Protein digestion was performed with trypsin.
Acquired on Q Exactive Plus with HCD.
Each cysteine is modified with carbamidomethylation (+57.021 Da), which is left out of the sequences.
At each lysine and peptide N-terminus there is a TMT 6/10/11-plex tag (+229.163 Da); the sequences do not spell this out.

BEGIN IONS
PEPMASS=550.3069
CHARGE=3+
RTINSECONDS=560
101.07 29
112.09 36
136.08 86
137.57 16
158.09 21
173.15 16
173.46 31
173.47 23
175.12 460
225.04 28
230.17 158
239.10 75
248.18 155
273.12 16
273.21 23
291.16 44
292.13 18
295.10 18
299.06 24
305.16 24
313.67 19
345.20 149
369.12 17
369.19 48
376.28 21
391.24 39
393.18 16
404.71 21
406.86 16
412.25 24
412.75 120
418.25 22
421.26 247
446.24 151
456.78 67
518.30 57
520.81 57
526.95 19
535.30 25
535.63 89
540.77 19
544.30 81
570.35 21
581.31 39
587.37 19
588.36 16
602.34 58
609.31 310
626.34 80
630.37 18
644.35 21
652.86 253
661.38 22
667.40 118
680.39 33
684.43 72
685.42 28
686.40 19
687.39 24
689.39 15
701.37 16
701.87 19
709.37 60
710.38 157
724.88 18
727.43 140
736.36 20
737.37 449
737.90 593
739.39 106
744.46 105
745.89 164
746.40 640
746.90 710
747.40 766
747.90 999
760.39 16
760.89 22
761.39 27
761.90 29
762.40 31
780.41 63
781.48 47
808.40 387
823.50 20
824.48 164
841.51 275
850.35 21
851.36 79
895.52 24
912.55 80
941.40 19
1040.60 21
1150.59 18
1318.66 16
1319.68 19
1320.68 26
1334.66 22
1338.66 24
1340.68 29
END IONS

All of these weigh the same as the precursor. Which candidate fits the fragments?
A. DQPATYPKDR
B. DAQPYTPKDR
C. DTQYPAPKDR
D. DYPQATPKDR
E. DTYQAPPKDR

(E)
Matched ions (b and y): 6 for A, 7 for B, 11 for C, 6 for D and 17 for E.

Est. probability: 99%
What each peak is: 101.07: imm Q | 112.09: imm R-NH3 | 136.08: imm Y | 158.09: y1-NH3 | 175.12: y1 | 230.17: cleaved tag | 273.12: y2-NH3 | 292.13: internal YQ | 345.20: b1 | 393.18: internal TYQ | 412.25: y5-H2O++ | 412.75: y5-NH3++ | 418.25: a2 | 421.26: y5++ | 446.24: b2 | 456.78: y6++ | 520.81: y7++ | 544.30: p-H2O+++ | 570.35: internal PKD | 581.31: a3 | 602.34: y8++ | 609.31: b3 | 630.37: y3-NH3 | 644.35: y9-NH3++ | 652.86: y9++ | 667.40: internal PPKD | 680.39: b8++ | 709.37: a4 | 727.43: y4-NH3 | 737.37: b4 | 737.90: b9++ | 744.46: y4 | 780.41: a5 | 808.40: b5 | 823.50: y5-H2O | 824.48: y5-NH3 | 841.51: y5 | 895.52: y6-NH3 | 912.55: y6 | 1040.60: y7